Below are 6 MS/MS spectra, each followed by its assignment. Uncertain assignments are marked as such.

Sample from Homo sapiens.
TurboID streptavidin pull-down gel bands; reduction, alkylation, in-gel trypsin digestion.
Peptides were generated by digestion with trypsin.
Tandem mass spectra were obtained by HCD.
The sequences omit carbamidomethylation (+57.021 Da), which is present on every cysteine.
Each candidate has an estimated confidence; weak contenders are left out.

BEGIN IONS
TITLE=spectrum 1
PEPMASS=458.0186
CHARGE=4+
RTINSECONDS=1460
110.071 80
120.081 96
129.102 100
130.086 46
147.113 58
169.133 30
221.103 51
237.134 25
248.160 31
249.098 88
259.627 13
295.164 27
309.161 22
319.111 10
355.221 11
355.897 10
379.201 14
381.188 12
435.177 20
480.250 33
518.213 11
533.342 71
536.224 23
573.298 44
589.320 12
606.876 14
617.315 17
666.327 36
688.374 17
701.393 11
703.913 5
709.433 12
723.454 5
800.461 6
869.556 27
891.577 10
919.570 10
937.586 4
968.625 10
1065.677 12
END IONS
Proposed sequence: VHSVGHFPVSIR(me2)QPLK (prob. 0.80)
Identified fragments:
mz,ion
147.11,y1
869.56,y7
968.63,y8
1065.68,y9
533.34,y9(2+)
355.90,y9(3+)
606.88,y10(2+)
703.91,y12(2+)
237.13,b2
617.32,b6
309.16,b6(2+)
129.10,y1-18
130.09,y1-17
589.32,a6
381.19,internal HSVG
709.43,internal PVSIR(me2)Q
110.07,Imm-H
120.08,Imm-F

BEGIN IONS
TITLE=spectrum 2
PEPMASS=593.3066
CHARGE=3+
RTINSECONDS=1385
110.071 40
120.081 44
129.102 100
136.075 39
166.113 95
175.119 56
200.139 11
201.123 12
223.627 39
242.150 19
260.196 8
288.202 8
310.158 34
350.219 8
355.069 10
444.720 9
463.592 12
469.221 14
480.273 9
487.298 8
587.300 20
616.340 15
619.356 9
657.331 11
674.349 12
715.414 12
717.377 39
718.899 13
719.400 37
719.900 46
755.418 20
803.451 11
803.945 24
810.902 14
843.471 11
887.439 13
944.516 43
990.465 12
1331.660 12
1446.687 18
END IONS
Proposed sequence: LCDRVASSTLLDDRR isolated at M+1 (prob. 0.85)
Source protein: General vesicular transport factor p115 (USO1, O60763)
Organism: Homo sapiens
Residues the ladder does not order: L1-D3, R4-T9, L10-D12
Identified fragments:
mz,ion
175.12,y1
166.11,y2(2+)
223.63,y3(2+)
463.59,y12(3+)
990.47,b9
1331.66,b12
1446.69,b13
657.33,y5-17
587.30,precursor-17(3+)

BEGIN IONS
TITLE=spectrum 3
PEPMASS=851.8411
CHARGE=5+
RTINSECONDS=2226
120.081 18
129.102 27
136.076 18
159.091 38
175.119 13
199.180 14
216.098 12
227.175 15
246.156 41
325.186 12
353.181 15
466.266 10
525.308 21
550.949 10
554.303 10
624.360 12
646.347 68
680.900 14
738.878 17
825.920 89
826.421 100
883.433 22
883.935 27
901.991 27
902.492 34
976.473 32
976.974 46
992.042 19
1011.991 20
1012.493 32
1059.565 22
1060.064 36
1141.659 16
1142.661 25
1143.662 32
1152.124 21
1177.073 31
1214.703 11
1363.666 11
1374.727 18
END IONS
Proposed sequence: KPGRLPDTALPTLQN(deam)GAAVTDLAWDPFDPHRLAVAGEDAR isolated at M+2 (prob. 0.85)
Source protein: Coronin-7 (CORO7, P57737)
Organism: Homo sapiens
Residues the ladder does not order: K1-L10, P11-T12, Q14-G16, V19-D21, P26-D28, P29-D38
Identified fragments:
mz,ion
175.12,y1
246.16,y2
646.35,y12(2+)
825.92,y15(2+)
550.95,y15(3+)
883.43,y16(2+)
976.47,y17(2+)
1011.99,y18(2+)
525.31,b10(2+)
624.36,b12(2+)
680.90,b13(2+)
554.30,b16(3+)
901.99,b18(2+)
1059.57,b21(2+)
120.08,Imm-F
159.09,Imm-W
826.42,y15(2+)+i
883.94,y16(2+)+i
902.49,b18(2+)+i
976.97,y17(2+)+i
1012.49,y18(2+)+i
1060.06,b21(2+)+i

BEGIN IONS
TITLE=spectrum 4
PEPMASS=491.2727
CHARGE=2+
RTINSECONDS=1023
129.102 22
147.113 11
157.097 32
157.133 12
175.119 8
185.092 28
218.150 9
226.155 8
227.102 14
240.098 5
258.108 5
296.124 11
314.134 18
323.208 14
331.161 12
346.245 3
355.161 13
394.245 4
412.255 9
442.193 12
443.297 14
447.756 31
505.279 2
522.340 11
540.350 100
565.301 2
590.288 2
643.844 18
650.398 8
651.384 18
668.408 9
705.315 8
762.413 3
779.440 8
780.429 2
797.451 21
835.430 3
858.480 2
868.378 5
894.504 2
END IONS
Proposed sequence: SPEQPPKAK (prob. 0.99)
Source protein: Band 4.1-like protein 2 (EPB41L2, O43491)
Organism: Homo sapiens
Cleavage: one end was not made by the enzyme
Residues the ladder does not order: none
Identified fragments:
mz,ion
147.11,y1
218.15,y2
346.25,y3
443.30,y4
540.35,y5
668.41,y6
797.45,y7
894.50,y8
447.76,y8(2+)
185.09,b2
314.13,b3
442.19,b4
835.43,b8
129.10,y1-18
651.38,y6-17
779.44,y7-18
780.43,y7-17
296.12,b3-18
157.10,a2
226.16,internal PK
227.10,internal PE
240.10,internal EQ-18
258.11,internal EQ
323.21,internal PPK
355.16,internal PEQ
394.25,internal PPKA

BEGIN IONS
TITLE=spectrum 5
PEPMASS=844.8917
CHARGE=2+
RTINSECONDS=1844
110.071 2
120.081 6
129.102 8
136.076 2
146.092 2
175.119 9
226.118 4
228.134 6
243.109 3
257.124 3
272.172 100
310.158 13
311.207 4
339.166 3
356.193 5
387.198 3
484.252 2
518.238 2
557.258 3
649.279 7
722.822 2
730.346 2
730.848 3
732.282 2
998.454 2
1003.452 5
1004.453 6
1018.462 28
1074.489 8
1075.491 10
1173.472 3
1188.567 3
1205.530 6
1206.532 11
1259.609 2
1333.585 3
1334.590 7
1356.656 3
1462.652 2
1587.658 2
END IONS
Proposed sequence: LNQQMAK(bio)MMDPR (prob. 0.90)
Source protein: Signal recognition particle subunit SRP54 (SRP54, P61011)
Organism: Homo sapiens
Residues the ladder does not order: L1-N2
Identified fragments:
mz,ion
175.12,y1
272.17,y2
387.20,y3
518.24,y4
649.28,y5
1003.45,y6
1074.49,y7
1205.53,y8
1333.59,y9
228.13,b2
356.19,b3
484.25,b4
339.17,b3-17
243.11,internal NQ
257.12,internal QQ
557.26,internal MAK(bio)
732.28,internal K(bio)MMD
1004.45,y6+i
1075.49,y7+i

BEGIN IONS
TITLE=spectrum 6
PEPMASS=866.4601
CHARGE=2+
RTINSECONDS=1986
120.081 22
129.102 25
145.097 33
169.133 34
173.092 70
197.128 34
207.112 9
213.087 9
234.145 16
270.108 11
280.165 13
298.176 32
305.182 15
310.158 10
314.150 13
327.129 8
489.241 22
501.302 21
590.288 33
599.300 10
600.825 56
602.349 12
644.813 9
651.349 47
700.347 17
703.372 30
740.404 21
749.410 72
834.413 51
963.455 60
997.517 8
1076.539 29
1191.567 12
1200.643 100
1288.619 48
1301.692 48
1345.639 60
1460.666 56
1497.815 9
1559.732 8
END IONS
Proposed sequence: FSPVTPK(bio)FTPVASK (prob. 0.90)
Source protein: Zyxin (ZYX, Q15942)
Organism: Homo sapiens
Residues the ladder does not order: F1-S2, P3-V4, P6-F8, P10-V11, S13-K14
Identified fragments:
mz,ion
234.15,y2
305.18,y3
501.30,y5
602.35,y6
1200.64,y9
600.83,y9(2+)
1301.69,y10
651.35,y10(2+)
1497.82,y12
129.10,y1-18
740.40,y12-18(2+)
314.15,b3-18
207.11,a2
280.17,internal PVT-18
298.18,internal PVT
599.30,internal PK(bio)F
700.35,internal TPK(bio)F
120.08,Imm-F